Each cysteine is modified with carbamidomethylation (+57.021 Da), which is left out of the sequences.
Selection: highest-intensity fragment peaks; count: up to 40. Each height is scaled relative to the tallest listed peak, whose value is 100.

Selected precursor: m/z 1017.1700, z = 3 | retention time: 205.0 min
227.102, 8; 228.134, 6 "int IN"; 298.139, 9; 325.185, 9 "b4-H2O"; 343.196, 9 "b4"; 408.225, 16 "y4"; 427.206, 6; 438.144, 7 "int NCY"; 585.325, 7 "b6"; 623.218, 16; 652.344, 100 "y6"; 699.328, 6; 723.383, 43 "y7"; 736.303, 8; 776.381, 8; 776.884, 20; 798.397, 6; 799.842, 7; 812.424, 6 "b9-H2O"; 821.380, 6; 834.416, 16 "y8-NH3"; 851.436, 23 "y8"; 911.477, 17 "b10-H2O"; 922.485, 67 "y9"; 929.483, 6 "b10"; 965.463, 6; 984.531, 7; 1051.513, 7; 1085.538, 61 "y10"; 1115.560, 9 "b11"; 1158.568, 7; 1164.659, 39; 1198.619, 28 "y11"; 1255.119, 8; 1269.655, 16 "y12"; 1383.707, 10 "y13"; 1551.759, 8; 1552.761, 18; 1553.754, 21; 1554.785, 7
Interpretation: LASALESGTVWINCYNALYAQAPFGGFK with an M+1 precursor
ID confidence: 85%
Other candidates: anything else (confidence 15%)
Formula: C141H206N34O40S
Theoretical neutral mass: 3047.4851 Da
Bonds covered: 13 of 27
Residues the ladder does not order: L1-A4, L5-E6, S7-V10, I12-Y15, P23-F24, G25-K28

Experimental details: Material from Homo sapiens was analysed. Sample conditions: material: cultured cells; medium: RPMI 1640 with 10% fetal calf serum. Digest: trypsin. Spectra were acquired by HCD fragmentation.